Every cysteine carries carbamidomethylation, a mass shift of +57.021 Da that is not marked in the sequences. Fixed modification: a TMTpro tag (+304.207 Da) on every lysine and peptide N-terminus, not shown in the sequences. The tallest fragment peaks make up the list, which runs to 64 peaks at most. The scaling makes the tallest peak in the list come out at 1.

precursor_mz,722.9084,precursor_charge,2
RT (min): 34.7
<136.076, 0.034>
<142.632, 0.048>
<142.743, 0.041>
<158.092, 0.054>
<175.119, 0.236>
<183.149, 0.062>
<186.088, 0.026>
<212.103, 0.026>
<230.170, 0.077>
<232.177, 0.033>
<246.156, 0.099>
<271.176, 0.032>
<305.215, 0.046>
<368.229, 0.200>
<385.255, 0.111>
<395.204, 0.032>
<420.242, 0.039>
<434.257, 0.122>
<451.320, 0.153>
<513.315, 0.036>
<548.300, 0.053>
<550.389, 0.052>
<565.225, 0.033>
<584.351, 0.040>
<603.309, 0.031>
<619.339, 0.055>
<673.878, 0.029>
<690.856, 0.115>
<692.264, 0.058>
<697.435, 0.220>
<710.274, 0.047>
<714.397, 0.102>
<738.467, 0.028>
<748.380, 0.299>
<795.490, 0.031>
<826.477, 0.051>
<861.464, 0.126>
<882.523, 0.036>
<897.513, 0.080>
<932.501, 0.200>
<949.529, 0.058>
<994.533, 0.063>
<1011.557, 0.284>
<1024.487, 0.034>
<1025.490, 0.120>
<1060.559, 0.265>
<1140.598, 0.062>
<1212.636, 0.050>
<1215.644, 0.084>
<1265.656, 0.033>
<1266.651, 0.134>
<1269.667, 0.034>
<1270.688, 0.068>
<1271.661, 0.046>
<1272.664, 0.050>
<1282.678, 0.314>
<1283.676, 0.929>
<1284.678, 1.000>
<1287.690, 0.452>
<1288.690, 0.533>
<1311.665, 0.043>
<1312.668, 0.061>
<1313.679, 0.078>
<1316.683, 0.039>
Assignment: ENAELAQPLR (99%)
PTMs: only the fixed ones; Chemical formula: C56[13C]7H106N16[15N]2O20; Monoisotopic mass: 1443.8006 Da; Mass error: +1.1 ppm; Explained intensity: 34%; Bonds covered: 8 of 9; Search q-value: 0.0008; Protein: Afadin (Afdn, Q9QZQ1); Protein positions: 993-1002; Protein's organism: Mus musculus; Observed mass: 1443.802 Da; Order not fixed by the main ion series: P8-L9
Peak annotations:
  158.092 y1-NH3+
  175.119 y1+
  271.176 y2-NH3+
  305.215 cleaved tag
  368.229 y3-NH3+
  385.255 y3+
  434.257 b1+
  513.315 y4+
  548.300 b2+
  584.351 y5+
  619.339 b3+
  697.435 y6+
  714.397 p-NH3++
  748.380 b4+
  826.477 y7+
  861.464 b5+
  897.513 y8+
  932.501 b6+
  994.533 y9-NH3+
  1011.557 y9+
  1060.559 b7+
  1270.688 b9+

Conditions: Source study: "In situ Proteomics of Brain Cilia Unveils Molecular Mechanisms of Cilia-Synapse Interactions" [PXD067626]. Sample organism: Mus musculus. Digest: trypsin. Fragmentation type: HCD.